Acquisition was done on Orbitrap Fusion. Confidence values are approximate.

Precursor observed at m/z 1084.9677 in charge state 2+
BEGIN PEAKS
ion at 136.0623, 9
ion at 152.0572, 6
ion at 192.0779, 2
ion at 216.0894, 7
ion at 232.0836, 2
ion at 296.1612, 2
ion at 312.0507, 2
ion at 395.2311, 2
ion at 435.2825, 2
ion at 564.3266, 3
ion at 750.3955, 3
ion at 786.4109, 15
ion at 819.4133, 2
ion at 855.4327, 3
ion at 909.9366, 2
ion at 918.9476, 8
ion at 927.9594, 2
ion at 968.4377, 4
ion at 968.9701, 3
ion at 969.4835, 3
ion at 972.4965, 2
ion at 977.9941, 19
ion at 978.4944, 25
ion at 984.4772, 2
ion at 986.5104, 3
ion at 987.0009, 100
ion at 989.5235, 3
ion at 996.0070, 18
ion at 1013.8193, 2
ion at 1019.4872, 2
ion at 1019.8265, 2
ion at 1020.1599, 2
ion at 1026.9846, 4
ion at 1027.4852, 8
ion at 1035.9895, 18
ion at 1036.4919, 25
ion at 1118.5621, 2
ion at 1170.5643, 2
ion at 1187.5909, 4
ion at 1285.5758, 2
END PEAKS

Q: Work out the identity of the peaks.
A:
  435.2825 y4
  564.3266 y5 +E
  750.3955 y7 +GE
  296.1612 b2 +R[Label:13C(6)15N(4)]E
  395.2311 b3 +V
  786.4109 b6 +LYD
  819.4133 y8-H3PO4
  989.5235 y10-H3PO4
  1118.5621 y11-H3PO4
  1285.5758 y12-H3PO4
  855.4327 b7-H3PO4
  984.4772 b8-H3PO4
  1035.9895 prec-H3PO4++
  1036.4919 prec-H3PO4++ 13C

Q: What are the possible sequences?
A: R[Label:13C(6)15N(4)]EVLYDS[Phospho]EGLS[Phospho]GEER[Label:13C(6)15N(4)]GGK[Label:13C(6)15N(2)], almost certain

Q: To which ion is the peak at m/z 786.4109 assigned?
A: m/z 786.4109 represents b6, namely the first 6 residues (REVLYD), charge 1+.